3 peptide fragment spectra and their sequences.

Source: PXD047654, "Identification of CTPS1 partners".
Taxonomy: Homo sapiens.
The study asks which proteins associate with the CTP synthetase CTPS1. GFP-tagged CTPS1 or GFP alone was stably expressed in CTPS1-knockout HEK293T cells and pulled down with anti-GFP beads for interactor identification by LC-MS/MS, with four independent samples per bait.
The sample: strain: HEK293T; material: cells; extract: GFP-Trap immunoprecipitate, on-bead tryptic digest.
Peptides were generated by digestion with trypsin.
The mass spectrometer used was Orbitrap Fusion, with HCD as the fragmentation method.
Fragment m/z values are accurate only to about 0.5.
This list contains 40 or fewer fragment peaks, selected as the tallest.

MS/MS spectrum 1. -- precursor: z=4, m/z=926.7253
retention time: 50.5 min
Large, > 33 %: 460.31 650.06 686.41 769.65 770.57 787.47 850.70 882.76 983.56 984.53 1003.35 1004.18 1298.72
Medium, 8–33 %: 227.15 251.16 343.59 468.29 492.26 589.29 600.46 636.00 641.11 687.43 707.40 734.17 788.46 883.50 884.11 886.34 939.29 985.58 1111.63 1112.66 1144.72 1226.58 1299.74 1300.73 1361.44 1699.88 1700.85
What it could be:
  NRSSVKTPETVVPAAPELQPSTSTDQPVTPEPTSR (90%)
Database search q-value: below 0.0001
Protein match: Mediator of DNA damage checkpoint protein 1 (MDC1, Q14676)
Order not fixed by the main ion series: N1-V11, P13-A14, P16-E17, P20-T24, P32-R35
Identified fragments:
343.59,y6++
460.31,y4
492.26,y9++
589.29,y5
600.46,b11++
641.11,b12-H2O++
650.06,b12++
686.41,y6
687.43,y6 isotope
734.17,b14++
769.65,b15++
787.47,y7
788.46,y7 isotope
850.70,y16++
882.76,b17++
886.34,y8
939.29,b18++
983.56,y9
984.53,y9 isotope
1003.35,b19++
1111.63,y10
1112.66,y10 isotope
1226.58,y11
1298.72,b12
1299.74,b12 isotope
1361.44,b26++
1699.88,y16
1700.85,y16 isotope

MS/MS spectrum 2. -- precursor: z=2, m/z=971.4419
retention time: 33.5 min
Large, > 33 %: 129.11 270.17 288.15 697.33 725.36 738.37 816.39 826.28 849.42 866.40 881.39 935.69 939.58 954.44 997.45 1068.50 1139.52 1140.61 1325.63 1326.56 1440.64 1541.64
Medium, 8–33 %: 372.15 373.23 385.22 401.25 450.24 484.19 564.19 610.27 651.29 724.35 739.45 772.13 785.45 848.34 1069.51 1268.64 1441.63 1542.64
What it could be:
  STVLTNGEAAMQSSNSESK as its M+1 isotope (90%)
Order not fixed by the main ion series: S1-V3, T5-N6, S16-K19
Identified fragments:
129.11,y1-H2O
270.17,b3-H2O
288.15,b3
373.23,a4
401.25,b4
450.24,y4
484.19,b5-H2O
564.19,y5
651.29,y6
738.37,y7
739.45,y7 isotope
785.45,b8-NH3
848.34,y8-H2O
849.42,y8-NH3
866.40,y8
997.45,y9
1068.50,y10
1069.51,y10 isotope
1139.52,y11
1268.64,y12
1325.63,y13
1326.56,y13 isotope

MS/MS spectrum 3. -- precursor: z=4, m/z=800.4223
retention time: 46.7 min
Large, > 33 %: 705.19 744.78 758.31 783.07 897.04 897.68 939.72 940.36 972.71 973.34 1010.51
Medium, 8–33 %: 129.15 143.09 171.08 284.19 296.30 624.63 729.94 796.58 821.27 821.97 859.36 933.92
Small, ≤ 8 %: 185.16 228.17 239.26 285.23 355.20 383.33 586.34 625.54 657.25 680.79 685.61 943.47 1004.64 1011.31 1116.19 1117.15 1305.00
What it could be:
  AVIVKNIDDGTSDRPYSHALVAGIDRYPR (90%)
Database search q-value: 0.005
Protein match: Large ribosomal subunit protein eL27 (RPL27, P61353)
Order not fixed by the main ion series: A1-V2, N6-I7, G10-D13, R14-A19, L20-D25, R26-R29
Identified fragments:
143.09,a2
171.08,b2
284.19,b3
296.30,y4++
355.20,a4
383.33,b4
624.63,y16+++
680.79,b19+++
744.78,y20+++
821.27,y22+++
897.04,y24+++
933.92,y25-H2O+++ or y25-NH3+++
939.72,y25+++
972.71,y26+++
1010.51,y27+++
1116.19,y20++
1305.00,b25++